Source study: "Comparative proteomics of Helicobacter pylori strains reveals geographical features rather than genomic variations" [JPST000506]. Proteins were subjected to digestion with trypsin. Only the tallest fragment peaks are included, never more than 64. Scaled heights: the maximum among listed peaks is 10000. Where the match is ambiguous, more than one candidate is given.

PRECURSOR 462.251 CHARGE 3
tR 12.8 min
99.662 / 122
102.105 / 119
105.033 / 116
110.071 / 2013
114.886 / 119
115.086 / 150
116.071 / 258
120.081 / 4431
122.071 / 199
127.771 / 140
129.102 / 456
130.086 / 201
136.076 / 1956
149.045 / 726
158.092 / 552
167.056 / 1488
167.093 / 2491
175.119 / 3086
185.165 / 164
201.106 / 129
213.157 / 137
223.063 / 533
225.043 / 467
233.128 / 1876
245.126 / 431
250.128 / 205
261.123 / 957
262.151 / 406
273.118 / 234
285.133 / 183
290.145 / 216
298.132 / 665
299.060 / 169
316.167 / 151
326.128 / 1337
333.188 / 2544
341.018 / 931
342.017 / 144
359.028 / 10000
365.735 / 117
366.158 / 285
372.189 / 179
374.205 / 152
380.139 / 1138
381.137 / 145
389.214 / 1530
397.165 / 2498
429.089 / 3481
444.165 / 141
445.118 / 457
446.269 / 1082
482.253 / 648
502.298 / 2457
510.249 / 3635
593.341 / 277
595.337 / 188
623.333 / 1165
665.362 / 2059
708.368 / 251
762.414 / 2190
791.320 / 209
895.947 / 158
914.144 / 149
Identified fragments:
175.119,y1 +R
290.145,y2 +D
389.214,y3 +V
502.298,y4 +I
665.362,y5 +Y
333.188,y5^2
762.414,y6 +P
326.128,b2 +(cam)-HM
397.165,b3 +A
510.249,b4 +L
623.333,b5 +I
158.092,y1-17
273.118,y2-17
372.189,y3-17
167.093,a1
298.132,a2
482.253,a4
595.337,a5
185.165,internal-IV-28
213.157,internal-IV
233.128,internal-PY-28
261.123,internal-PY
316.167,internal-MAL
374.205,internal-IPY
110.071,Imm-H
136.076,Imm-Y
First choice: (cam)-HMALIPYIVDR
Probability correct: 45%
Also possible: H(cam)MALIPYIVDR 20%; HM(cam)ALIPYIVDR 5%; anything else 30%
Precursor neutral mass: 1383.731 Da